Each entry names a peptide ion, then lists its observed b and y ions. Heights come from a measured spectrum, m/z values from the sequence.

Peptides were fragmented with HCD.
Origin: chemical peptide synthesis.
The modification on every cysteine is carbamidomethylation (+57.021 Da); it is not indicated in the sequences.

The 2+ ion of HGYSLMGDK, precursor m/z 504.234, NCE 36
147.113 / 84 <y(1)>;
195.088 / 100 <b(2)>;
262.140 / 37 <y(2)>;
319.161 / 81 <y(3)>;
358.151 / 27 <b(3)>;
445.183 / 27 <b(4)>;
450.202 / 55 <y(4)>;
558.267 / 49 <b(5)>;
563.286 / 18 <y(5)>;
650.318 / 26 <y(6)>;
689.308 / 13 <b(6)>;
813.381 / 21 <y(7)>;
861.356 / 9 <b(8)>;
870.403 / 67 <y(8)>

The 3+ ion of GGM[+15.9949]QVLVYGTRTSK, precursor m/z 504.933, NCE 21
262.086 / 20 <b(3)>;
390.144 / 5 <b(4)>;
406.717 / 15 <y(7)^2>;
456.251 / 20 <y(8)^2>;
489.213 / 15 <b(5)>;
512.793 / 70 <y(9)^2>;
562.327 / 40 <y(10)^2>;
626.356 / 100 <y(11)^2>;
699.874 / 25 <y(12)^2>;
812.426 / 10 <y(7)>

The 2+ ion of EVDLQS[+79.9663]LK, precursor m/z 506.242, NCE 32
147.113 / 100 <y(1)>;
229.118 / 29 <b(2)>;
260.197 / 28 <y(2)>;
334.673 / 9 <y(5)^2>;
427.195 / 39 <y(3)>;
555.254 / 20 <y(4)>;
668.338 / 38 <y(5)>;
783.365 / 97 <y(6)>

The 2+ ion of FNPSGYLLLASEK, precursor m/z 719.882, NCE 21
262.119 / 34 <b(2)>;
363.187 / 3 <y(3)>;
434.225 / 3 <y(4)>;
446.203 / 1 <b(4)>;
547.309 / 3 <y(5)>;
589.327 / 100 <y(11)^2>;
646.348 / 3 <y(12)^2>;
660.393 / 2 <y(6)>;
773.477 / 2 <y(7)>;
936.540 / 1 <y(8)>;
993.562 / 3 <y(9)>;
1080.594 / 2 <y(10)>;
1177.646 / 21 <y(11)>

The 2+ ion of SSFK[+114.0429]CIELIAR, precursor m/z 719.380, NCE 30
175.071 / 3 <b(2)>;
175.119 / 12 <y(1)>;
246.156 / 27 <y(2)>;
322.140 / 1 <b(3)>;
359.240 / 16 <y(3)>;
472.324 / 16 <y(4)>;
558.813 / 31 <y(8)^2>;
564.278 / 11 <b(4)>;
601.367 / 30 <y(5)>;
632.348 / 44 <y(9)^2>;
675.864 / 7 <y(10)^2>;
714.451 / 32 <y(6)>;
724.308 / 4 <b(5)>;
837.392 / 3 <b(6)>;
874.482 / 100 <y(7)>;
966.435 / 2 <b(7)>;
1079.519 / 3 <b(8)>;
1116.619 / 25 <y(8)>;
1192.603 / 4 <b(9)>;
1263.688 / 6 <y(9)>

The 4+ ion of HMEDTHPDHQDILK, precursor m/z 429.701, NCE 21
147.113 / 24 <y(1)>;
260.197 / 6 <y(2)>;
269.107 / 9 <b(2)>;
308.687 / 8 <y(5)^2>;
322.507 / 2 <y(8)^3>;
367.479 / 16 <b(9)^3>;
368.193 / 5 <y(9)^3>;
373.281 / 6 <y(3)>;
376.145 / 14 <b(6)^2>;
377.216 / 7 <y(6)^2>;
398.149 / 2 <b(3)>;
401.875 / 100 <y(10)^3>;
410.165 / 7 <b(10)^3>;
440.218 / 1 <y(11)^3>;
448.507 / 30 <b(11)^3>;
482.185 / 10 <b(8)^2>;
483.256 / 63 <y(8)^2>;
486.202 / 15 <b(12)^3>;
488.308 / 11 <y(4)>;
513.176 / 61 <b(4)>;
523.897 / 4 <b(13)^3>;
526.912 / 9 <y(13)^3>;
550.714 / 21 <b(9)^2>;
551.786 / 2 <y(9)^2>;
602.309 / 1 <y(10)^2>;
614.224 / 9 <b(5)>;
616.366 / 10 <y(5)>;
659.823 / 3 <y(11)^2>;
672.257 / 14 <b(11)^2>;
724.344 / 3 <y(12)^2>;
728.799 / 12 <b(12)^2>;
751.283 / 2 <b(6)>;
753.425 / 2 <y(6)>;
868.452 / 1 <y(7)>

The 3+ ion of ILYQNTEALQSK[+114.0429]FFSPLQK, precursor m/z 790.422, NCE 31
147.113 / 16 <y(1)>;
227.175 / 100 <b(2)>;
275.171 / 22 <y(2)>;
388.255 / 6 <y(3)>;
390.239 / 8 <b(3)>;
485.308 / 93 <y(4)>;
518.297 / 4 <b(4)>;
554.811 / 9 <y(8)^2>;
572.340 / 67 <y(5)>;
598.327 / 14 <y(9)^2>;
632.340 / 4 <b(5)>;
662.356 / 6 <y(10)^2>;
718.898 / 7 <y(11)^2>;
719.409 / 54 <y(6)>;
733.388 / 3 <b(6)>;
754.417 / 9 <y(12)^2>;
818.938 / 5 <y(13)^2>;
862.430 / 5 <b(7)>;
866.477 / 63 <y(7)>;
869.462 / 16 <y(14)^2>;
926.484 / 28 <y(15)^2>;
933.468 / 13 <b(8)>;
990.513 / 13 <y(16)^2>;
991.505 / 5 <b(16)^2>;
1046.552 / 4 <b(9)>;
1072.045 / 30 <y(17)^2>;
1108.615 / 15 <y(8)>;
1128.587 / 5 <y(18)^2>;
1174.610 / 2 <b(10)>;
1195.647 / 39 <y(9)>;
1261.642 / 2 <b(11)>;
1323.706 / 21 <y(10)>;
1436.790 / 11 <y(11)>;
1507.827 / 9 <y(12)>;
1636.869 / 3 <y(13)>;
1851.960 / 2 <y(15)>